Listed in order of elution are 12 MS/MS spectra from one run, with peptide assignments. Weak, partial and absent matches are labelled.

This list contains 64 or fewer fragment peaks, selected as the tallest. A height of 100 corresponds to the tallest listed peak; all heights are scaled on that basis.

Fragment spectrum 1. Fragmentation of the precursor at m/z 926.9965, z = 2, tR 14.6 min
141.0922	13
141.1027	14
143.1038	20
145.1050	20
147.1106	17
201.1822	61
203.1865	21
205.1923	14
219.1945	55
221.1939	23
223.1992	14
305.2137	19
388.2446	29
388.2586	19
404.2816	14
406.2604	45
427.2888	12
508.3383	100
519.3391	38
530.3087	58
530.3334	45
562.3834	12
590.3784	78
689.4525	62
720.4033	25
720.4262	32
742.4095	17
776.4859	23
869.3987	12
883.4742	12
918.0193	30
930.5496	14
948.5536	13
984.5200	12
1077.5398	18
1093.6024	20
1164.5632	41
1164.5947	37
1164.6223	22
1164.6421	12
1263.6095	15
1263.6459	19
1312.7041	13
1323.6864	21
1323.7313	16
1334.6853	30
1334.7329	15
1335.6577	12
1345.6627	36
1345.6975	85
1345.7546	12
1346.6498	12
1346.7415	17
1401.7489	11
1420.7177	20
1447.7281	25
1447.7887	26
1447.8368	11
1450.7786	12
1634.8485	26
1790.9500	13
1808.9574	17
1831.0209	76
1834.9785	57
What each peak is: intact tag at 305.2137, b1 at 406.2604, y2 at 508.3383, b2 at 519.3391, a3 at 562.3834, b3 at 590.3784, b4 at 689.4525, y4 at 742.4095, b5 at 776.4859, p-H2O^2 at 918.0193, b7-H2O at 930.5496, b7 at 948.5536, y7 at 1077.5398, b8-H2O at 1093.6024, y8 at 1164.5947, y9 at 1263.6459, y10 at 1334.6853, b10 at 1345.6975, y11 at 1447.7887
Leading candidate: [iTRAQ8plex]-TLAVSATYPDGK[iTRAQ8plex] and a sodium ion in place of a proton (+21.982 Da), position not fixed by the fragments, probability 0.90

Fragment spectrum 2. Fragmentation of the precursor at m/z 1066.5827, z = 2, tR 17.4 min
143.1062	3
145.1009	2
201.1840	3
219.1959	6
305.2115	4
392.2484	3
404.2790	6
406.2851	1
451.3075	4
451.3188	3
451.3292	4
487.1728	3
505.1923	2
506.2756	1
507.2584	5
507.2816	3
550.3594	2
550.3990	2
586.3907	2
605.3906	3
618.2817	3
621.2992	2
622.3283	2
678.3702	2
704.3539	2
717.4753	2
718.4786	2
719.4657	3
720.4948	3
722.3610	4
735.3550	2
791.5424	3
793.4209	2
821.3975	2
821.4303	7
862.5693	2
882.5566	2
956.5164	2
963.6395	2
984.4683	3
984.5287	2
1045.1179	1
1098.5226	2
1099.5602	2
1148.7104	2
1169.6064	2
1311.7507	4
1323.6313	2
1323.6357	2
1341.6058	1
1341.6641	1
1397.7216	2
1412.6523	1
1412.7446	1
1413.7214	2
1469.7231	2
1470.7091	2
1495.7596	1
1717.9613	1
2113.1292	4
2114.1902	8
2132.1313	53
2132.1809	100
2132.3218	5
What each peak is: intact tag at 305.2115, b1 at 392.2484, y1 at 451.3188, b2 at 507.2816, y2 at 550.3990, b3 at 621.2992, b4-H2O at 704.3539, y4 at 720.4948, b4 at 722.3610, y5 at 791.5424, b5 at 821.4303, y6 at 862.5693, y7 at 963.6395, b6 at 984.4683, b7 at 1098.5226, y9 at 1148.7104, b8 at 1169.6064, y10 at 1311.7507, b10-H2O at 1323.6357, b10 at 1341.6641, b11 at 1412.6523, b12 at 1469.7231, b12 iso1 at 1470.7091, p at 2132.1809
Leading candidate: [iTRAQ8plex]-SN[Deamidated]NTVYNATAAGIVK[iTRAQ8plex], probability 0.65; alternatively [iTRAQ8plex]-SNN[Deamidated]TVYNATAAGIVK[iTRAQ8plex], probability 0.35

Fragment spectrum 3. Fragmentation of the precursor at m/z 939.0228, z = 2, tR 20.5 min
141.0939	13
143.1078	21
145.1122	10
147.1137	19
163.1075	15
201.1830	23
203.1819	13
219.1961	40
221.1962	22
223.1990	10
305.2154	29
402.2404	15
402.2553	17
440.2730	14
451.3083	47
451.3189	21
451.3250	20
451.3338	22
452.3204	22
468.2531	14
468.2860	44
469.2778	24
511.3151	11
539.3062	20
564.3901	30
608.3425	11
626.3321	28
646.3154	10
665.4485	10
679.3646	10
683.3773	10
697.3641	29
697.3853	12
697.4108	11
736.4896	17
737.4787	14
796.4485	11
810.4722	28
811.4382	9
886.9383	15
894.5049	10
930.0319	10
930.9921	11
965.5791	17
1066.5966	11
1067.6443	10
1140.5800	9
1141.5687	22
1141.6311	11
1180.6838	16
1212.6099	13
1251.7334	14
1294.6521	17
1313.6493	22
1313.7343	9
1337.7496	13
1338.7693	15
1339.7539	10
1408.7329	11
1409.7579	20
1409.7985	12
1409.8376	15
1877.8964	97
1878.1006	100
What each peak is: intact tag at 305.2154, a1 at 440.2730, y1 at 451.3189, b1 at 468.2860, a2 at 511.3151, b2 at 539.3062, y2 at 564.3901, b3-H2O at 608.3425, b3 at 626.3321, y3 at 665.4485, b4-H2O at 679.3646, b4 at 697.3853, y4 at 736.4896, b5 at 810.4722, p-H2O^2 at 930.0319, b8 at 1141.5687, y8 at 1180.6838, b9 at 1212.6099, y9 at 1251.7334, b10 at 1313.6493, y10 at 1338.7693, y10 iso1 at 1339.7539, b11-H2O at 1408.7329, b11-NH3 at 1409.7579, y11 at 1409.7985
Leading candidate: [iTRAQ8plex]-YASALTN[Deamidated]DATIK[iTRAQ8plex], probability 0.25; alternatively [iTRAQ8plex]-YASALTNDATIK[iTRAQ8plex] at M+1, probability 0.15; alternatively other, probability 0.60

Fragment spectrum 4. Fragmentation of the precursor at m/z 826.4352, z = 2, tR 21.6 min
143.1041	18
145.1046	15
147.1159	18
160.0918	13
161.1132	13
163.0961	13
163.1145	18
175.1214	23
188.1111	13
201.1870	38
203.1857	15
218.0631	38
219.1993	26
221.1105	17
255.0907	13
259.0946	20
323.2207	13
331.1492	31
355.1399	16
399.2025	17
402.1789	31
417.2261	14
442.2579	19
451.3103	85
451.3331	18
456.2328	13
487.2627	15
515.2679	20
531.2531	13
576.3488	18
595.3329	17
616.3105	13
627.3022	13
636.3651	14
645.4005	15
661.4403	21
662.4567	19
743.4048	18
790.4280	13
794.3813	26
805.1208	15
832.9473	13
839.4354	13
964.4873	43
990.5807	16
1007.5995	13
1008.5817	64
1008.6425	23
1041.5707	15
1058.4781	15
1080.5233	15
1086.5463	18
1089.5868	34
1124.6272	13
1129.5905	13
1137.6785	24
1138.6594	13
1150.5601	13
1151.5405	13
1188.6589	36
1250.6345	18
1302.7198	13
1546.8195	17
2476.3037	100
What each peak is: b2 at 218.0631, b3 at 331.1492, b4 at 402.1789, y1 at 451.3103, a5 at 487.2627, b5 at 515.2679, y3 at 661.4403, y6-H2O at 990.5807, y6 at 1008.5817, y7 at 1137.6785
Leading candidate: C[Carbamidomethyl]GIAIEPSYPIK[iTRAQ8plex], probability 0.99
Mass error: -24.2 ppm

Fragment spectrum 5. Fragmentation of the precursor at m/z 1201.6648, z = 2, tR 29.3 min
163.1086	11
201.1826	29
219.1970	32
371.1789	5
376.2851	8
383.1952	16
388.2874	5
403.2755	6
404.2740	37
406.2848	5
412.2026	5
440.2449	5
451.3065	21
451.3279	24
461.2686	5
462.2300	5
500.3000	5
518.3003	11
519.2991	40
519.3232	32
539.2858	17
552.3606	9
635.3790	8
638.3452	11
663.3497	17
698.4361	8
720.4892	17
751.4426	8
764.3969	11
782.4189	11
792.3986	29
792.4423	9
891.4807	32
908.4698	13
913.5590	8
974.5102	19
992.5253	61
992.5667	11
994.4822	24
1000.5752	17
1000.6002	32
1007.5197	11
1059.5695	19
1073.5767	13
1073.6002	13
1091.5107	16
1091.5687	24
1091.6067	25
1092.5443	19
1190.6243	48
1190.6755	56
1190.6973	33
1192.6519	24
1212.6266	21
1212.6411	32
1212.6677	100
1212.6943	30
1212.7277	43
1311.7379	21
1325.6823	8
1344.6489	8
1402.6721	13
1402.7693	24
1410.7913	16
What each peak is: a1 at 376.2851, b1 at 404.2740, y1 at 451.3279, b2 at 519.2991, y2 at 552.3606, b4 at 663.3497, a5 at 764.3969, b5 at 792.3986, b6 at 891.4807, y5 at 913.5590, b7-H2O at 974.5102, b7 at 992.5253, y6 at 1000.6002, b8-H2O at 1073.5767, b8 at 1091.6067, b9 at 1190.6755, p-H2O^2 at 1192.6519, y8 at 1212.6677, y9 at 1311.7379, b11 at 1402.7693, y10 at 1410.7913
Leading candidate: [iTRAQ8plex]-VDGSEVTVVPN[Deamidated]SLTFTK[iTRAQ8plex], probability 0.90
Mass error: -2.1 ppm

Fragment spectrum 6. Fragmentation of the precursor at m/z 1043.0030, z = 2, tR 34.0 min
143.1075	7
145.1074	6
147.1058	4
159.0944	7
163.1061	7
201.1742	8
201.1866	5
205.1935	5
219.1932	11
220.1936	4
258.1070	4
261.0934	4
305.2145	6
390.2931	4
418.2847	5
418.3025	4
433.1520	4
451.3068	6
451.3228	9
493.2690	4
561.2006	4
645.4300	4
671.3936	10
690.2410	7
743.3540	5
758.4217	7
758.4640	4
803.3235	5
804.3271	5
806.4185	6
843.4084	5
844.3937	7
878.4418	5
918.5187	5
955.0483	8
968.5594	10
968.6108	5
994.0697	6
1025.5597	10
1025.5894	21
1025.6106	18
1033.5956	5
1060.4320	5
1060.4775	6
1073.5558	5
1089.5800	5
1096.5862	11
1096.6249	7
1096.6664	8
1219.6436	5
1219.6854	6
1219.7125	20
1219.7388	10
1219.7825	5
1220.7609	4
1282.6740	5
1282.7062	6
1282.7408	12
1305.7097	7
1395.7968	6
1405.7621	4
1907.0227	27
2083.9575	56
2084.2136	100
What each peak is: imm W at 159.0944, b2 at 261.0934, intact tag at 305.2145, b4 at 433.1520, y1 at 451.3228, b5 at 561.2006, y3 at 671.3936, b6 at 690.2410, y4 at 758.4217, b7 at 803.3235, y6 at 968.5594, y7 at 1025.5894, b9 at 1060.4320, y8 at 1096.6249, y9 at 1282.7062, y10 at 1395.7968
Leading candidate: MEGDQEIWAGPLSGYK[iTRAQ8plex], probability 0.99
Mass error: -13.3 ppm

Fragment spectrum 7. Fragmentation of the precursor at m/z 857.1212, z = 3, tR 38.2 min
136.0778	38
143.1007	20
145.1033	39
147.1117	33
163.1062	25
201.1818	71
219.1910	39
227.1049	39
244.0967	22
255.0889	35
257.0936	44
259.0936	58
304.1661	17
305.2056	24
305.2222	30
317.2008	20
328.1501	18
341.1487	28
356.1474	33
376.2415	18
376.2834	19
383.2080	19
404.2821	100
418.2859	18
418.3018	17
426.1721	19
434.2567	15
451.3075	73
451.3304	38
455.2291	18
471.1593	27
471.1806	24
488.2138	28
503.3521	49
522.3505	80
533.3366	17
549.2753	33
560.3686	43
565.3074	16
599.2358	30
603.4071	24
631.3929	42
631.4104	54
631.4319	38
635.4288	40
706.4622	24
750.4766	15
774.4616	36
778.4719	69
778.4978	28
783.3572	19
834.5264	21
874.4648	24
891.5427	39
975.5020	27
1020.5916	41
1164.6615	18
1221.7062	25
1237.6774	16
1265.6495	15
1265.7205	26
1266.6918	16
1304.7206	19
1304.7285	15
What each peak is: intact tag at 305.2056, internal TPE at 328.1501, internal PEE at 356.1474, a1 at 376.2834, b1 at 404.2821, y1 at 451.3075, b2 at 503.3521, y2 at 522.3505, b3 at 560.3686, internal PEEN[Deamidated]Q at 599.2358, a4 at 603.4071, b4 at 631.4104, y3 at 635.4288, y4 at 706.4622, a5 at 750.4766, b5 at 778.4719, y5 at 834.5264, b6 at 891.5427, b7 at 1020.5916, b9 at 1164.6615, b10 at 1265.7205, y9 at 1304.7206
Leading candidate: [iTRAQ8plex]-VVGAFLESGTPEEN[Deamidated]QAIAK[iTRAQ8plex], probability 0.65; alternatively [iTRAQ8plex]-VVGAFLESGTPEENQAIAK[iTRAQ8plex] at M+1, probability 0.30

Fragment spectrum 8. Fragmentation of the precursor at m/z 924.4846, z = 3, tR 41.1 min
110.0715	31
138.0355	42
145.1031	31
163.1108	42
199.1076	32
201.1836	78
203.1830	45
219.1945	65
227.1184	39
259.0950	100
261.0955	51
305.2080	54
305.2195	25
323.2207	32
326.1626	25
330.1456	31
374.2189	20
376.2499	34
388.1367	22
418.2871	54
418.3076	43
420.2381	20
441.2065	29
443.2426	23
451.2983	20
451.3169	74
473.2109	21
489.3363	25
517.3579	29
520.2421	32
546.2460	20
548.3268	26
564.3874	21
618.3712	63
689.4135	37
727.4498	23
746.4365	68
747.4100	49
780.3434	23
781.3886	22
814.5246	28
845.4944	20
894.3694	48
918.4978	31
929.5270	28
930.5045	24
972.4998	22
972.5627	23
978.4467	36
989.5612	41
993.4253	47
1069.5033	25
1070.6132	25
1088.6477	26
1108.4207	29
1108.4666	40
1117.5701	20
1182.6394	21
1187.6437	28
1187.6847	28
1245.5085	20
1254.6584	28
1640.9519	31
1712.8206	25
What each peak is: intact tag at 305.2080, b1 at 418.2871, y1 at 451.3169, b2 at 517.3579, y2 at 564.3874, y3 at 727.4498, b4 at 746.4365, y4 at 814.5246, b5 at 845.4944, p-H2O^3 at 918.4978, y5 at 929.5270, b7-NH3 at 972.4998, b7 at 989.5612, b8-H2O at 1070.6132, b8 at 1088.6477, b9 at 1187.6847, y8 at 1254.6584
Leading candidate: [iTRAQ8plex]-LVNDVGSVVNTDPEVN[Deamidated]SYLK[iTRAQ8plex], probability 0.95
Mass error: -19.1 ppm

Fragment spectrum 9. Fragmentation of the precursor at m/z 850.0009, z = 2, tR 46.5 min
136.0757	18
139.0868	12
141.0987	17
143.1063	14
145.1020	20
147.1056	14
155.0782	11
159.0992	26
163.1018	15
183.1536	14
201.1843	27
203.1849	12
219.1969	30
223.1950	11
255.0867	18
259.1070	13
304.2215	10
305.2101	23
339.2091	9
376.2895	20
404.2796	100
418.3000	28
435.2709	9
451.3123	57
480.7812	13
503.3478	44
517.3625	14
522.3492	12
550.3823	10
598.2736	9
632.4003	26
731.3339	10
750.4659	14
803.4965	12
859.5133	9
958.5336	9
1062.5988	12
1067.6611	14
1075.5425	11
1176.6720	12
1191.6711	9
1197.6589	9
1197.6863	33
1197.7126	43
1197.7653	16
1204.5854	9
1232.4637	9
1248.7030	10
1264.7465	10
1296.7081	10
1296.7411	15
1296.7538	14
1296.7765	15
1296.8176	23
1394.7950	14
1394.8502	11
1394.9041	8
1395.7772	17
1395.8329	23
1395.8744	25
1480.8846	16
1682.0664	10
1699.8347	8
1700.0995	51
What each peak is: intact tag at 305.2101, a1 at 376.2895, b1 at 404.2796, y1 at 451.3123, b2 at 517.3625, y2 at 522.3492, b3 at 632.4003, y4 at 750.4659, y7 at 1067.6611, b9 at 1248.7030
Leading candidate: [iTRAQ8plex]-VIDGLFN[Deamidated]LAK[iTRAQ8plex], probability 0.90
Mass error: -17.9 ppm

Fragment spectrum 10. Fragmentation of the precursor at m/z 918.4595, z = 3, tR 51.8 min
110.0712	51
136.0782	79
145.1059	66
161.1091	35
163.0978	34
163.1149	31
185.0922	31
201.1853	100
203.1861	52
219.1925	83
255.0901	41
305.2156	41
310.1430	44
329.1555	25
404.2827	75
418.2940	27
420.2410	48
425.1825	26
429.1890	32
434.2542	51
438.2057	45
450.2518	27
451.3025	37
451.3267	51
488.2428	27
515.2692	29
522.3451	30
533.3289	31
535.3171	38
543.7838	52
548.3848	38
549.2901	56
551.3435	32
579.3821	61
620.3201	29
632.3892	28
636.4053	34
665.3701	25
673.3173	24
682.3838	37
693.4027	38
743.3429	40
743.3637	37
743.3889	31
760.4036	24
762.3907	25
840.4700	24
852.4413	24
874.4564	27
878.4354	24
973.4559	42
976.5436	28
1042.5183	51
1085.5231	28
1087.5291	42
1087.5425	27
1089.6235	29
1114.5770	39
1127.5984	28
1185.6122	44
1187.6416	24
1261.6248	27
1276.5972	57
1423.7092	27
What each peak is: imm Y at 136.0782, intact tag at 305.2156, b1 at 404.2827, y1 at 451.3267, y2 at 522.3451, b2 at 535.3171, y3 at 579.3821, y9^2 at 665.3701, b3 at 682.3838, b5-H2O at 852.4413, b7 at 1042.5183, b9 at 1276.5972, b10 at 1423.7092
Leading candidate: [iTRAQ8plex]-VMFSTDGYAFPETFYLGAK[iTRAQ8plex] at M+1, probability 0.99

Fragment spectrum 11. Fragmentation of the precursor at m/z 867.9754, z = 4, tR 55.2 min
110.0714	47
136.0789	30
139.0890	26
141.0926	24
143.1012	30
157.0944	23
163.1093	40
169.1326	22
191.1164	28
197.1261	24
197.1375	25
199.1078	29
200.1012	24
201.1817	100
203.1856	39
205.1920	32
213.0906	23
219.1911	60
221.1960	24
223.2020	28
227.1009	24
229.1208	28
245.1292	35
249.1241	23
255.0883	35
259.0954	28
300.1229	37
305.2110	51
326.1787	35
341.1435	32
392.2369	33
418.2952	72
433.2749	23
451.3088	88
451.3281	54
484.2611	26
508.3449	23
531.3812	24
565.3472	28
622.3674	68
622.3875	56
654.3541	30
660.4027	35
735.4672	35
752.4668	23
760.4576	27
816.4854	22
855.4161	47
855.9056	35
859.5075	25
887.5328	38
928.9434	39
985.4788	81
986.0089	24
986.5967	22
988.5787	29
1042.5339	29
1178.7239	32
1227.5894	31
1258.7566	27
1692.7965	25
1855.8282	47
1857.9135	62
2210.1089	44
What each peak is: imm H at 110.0714, intact tag at 305.2110, b1 at 418.2952, y1 at 451.3088, y2 at 508.3449, b2 at 531.3812, y3-NH3 at 622.3674, y4 at 752.4668, b9 at 1258.7566
Leading candidate: [iTRAQ8plex]-ILESGVEILHGVNLTVNEGEVHAIMGK[iTRAQ8plex] at M+2, probability 0.60; alternatively [iTRAQ8plex]-ILESGVEILHGVN[Deamidated]LTVNEGEVHAIMGK[iTRAQ8plex] at M+1, probability 0.15; alternatively [iTRAQ8plex]-ILESGVEILHGVNLTVN[Deamidated]EGEVHAIMGK[iTRAQ8plex] at M+1, probability 0.10; alternatively other, probability 0.15

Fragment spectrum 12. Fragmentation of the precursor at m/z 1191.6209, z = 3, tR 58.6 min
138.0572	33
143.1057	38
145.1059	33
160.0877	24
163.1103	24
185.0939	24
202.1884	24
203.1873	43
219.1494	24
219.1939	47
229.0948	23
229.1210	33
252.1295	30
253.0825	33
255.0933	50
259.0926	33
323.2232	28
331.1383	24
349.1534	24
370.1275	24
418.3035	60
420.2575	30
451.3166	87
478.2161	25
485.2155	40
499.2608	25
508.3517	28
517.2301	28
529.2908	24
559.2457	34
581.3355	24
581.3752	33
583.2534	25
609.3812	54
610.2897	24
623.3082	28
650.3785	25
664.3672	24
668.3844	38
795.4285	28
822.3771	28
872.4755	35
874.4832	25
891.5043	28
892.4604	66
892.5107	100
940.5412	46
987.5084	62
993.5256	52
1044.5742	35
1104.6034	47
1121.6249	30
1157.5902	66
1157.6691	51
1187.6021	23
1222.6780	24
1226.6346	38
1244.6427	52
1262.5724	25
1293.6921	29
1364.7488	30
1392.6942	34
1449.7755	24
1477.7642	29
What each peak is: internal VE at 229.1210, b1 at 418.3035, y1 at 451.3166, y2 at 508.3517, b2 at 581.3752, y3 at 609.3812, b3-H2O at 650.3785, b3 at 668.3844, y5 at 795.4285, b5 at 872.4755, y6-H2O at 874.4832, y6 at 892.5107, b6 at 987.5084, y7 at 993.5256, y8-NH3 at 1104.6034, y8 at 1121.6249, b8 at 1157.5902, y9 at 1222.6780, b9-H2O at 1226.6346, b9 at 1244.6427, y10 at 1293.6921, y11 at 1364.7488, y12 at 1477.7642
Leading candidate: [iTRAQ8plex]-LYSFGN[Deamidated]GLSFGDGFVEVLAATQTPGETGK[iTRAQ8plex] at M+1, probability 0.90

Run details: Organism: Arachis hypogaea. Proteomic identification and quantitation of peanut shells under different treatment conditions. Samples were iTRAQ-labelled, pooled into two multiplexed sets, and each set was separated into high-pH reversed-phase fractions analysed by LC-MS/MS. Conditions of this sample: run type: fraction series; material: shell; extract: high-pH reversed-phase peptide fraction; itraq channels: mixed treatment conditions. Cleaved with trypsin. For these measurements the instrument was TripleTOF 5600.